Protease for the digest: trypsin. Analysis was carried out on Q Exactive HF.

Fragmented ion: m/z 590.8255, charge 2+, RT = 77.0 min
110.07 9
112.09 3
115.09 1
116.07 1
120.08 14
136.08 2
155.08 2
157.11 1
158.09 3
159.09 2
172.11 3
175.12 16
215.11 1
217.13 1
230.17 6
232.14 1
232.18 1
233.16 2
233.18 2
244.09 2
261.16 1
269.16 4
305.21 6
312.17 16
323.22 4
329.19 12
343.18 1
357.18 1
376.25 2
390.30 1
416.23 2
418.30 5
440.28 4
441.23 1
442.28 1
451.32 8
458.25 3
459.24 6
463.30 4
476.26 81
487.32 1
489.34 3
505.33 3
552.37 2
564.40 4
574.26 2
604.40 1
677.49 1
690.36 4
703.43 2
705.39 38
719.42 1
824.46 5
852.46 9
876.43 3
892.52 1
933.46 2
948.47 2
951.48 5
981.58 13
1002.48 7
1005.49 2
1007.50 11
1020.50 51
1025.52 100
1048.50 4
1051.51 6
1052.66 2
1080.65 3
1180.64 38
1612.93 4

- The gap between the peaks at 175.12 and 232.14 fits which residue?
  Observed 57.02, residue mass 57.02, matched to glycine (G).

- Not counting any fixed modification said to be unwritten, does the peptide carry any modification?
  Yes. Modification(s): a TMTpro tag on the N-terminus.

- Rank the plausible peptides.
  (+304.21)-WVDFPGR - 98%

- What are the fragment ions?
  [(175.12, "y1 +R"), (232.14, "y2 +G"), (329.19, "y3 +P"), (476.26, "y4 +F"), (690.36, "y6 +VD"), (705.39, "b3 +(+304.21)-WVD"), (852.46, "b4 +F"), (157.11, "y1-H2O"), (158.09, "y1-NH3"), (215.11, "y2-NH3"), (312.17, "y3-NH3"), (458.25, "y4-H2O"), (459.24, "y4-NH3"), (574.26, "y5-NH3"), (463.30, "a1"), (824.46, "a4"), (1180.64, "precursor"), (112.09, "Imm-R-NH3"), (120.08, "Imm-F"), (159.09, "Imm-W"), (305.21, "intact tag")]

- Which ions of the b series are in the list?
  b3 and b4.